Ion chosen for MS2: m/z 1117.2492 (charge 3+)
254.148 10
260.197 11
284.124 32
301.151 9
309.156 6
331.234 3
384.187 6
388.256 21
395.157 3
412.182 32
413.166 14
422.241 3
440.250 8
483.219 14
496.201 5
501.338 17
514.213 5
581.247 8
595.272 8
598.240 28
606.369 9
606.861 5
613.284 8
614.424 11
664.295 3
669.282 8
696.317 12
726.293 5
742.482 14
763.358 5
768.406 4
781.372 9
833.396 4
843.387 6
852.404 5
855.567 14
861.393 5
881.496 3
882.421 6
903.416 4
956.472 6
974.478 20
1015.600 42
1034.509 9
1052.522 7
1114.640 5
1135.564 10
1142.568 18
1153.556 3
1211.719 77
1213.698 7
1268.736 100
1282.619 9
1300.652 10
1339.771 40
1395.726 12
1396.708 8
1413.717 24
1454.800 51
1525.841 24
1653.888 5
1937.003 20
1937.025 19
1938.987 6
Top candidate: LSAPAPGEETVTFIPDAQADAGPVC(+57.02)LQLLGALK (99%)
Elemental formula: C149H241N37O48S
Error: -0.5 ppm
Intensity explained: 74%
Bonds covered: 20 of 32
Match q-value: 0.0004
From protein: Branched-chain-amino-acid aminotransferase (BJF96_g6365, A0A444RRT8)
Location: 327-359
Observed mass: 3348.726 Da
Residues whose order the peaks leave open: L1-A5, P6-E9, T10-V11, P15-A17, P23-V24, L32-K33
Assigned peaks:
254.148 10 b_3-H2O+
260.197 11 y_2+
284.124 32 internal-PGE
301.151 9 none
309.156 6 none
331.234 3 y_3+
384.187 6 none
388.256 21 y_4+
395.157 3 none
412.182 32 internal-PDAQ
413.166 14 internal-PGEE
422.241 3 b_5-H2O+
440.250 8 b_5+
483.219 14 internal-PDAQA
496.201 5 none
501.338 17 y_5+
514.213 5 internal-PGEET
581.247 8 none
595.272 8 none
598.240 28 none
606.369 9 y_11++
606.861 5 none
613.284 8 internal-PGEETV
614.424 11 y_6+
664.295 3 none
669.282 8 none
696.317 12 none
726.293 5 none
742.482 14 y_7+
763.358 5 none
768.406 4 none
781.372 9 none
833.396 4 none
843.387 6 none
852.404 5 b_9+
855.567 14 y_8+
861.393 5 none
881.496 3 none
882.421 6 none
903.416 4 none
956.472 6 none
974.478 20 none
1015.600 42 y_9+
1034.509 9 b_11-H2O+
1052.522 7 b_11+
1114.640 5 none
1135.564 10 b_12-H2O+
1142.568 18 none
1153.556 3 b_12+
1211.719 77 y_11+
1213.698 7 none
1268.736 100 y_12+
1282.619 9 b_13-H2O+
1300.652 10 b_13+
1339.771 40 y_13+
1395.726 12 b_14-H2O+
1396.708 8 none
1413.717 24 b_14+
1454.800 51 y_14+
1525.841 24 y_15+
1653.888 5 y_16+
1937.003 20 none
1937.025 19 y_19+
1938.987 6 none

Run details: The material is from Verticillium dahliae JR2. Recorded for this sample: strain: JR2; material: mycelium; medium: potato dextrose medium; time: 72 h growth; extract: GFP-Trap affinity pull-down. Digest: trypsin. What were the spectra measured on? Q Exactive HF. Processing: isotope clusters collapsed and converted to charge 1; other peaks left as measured.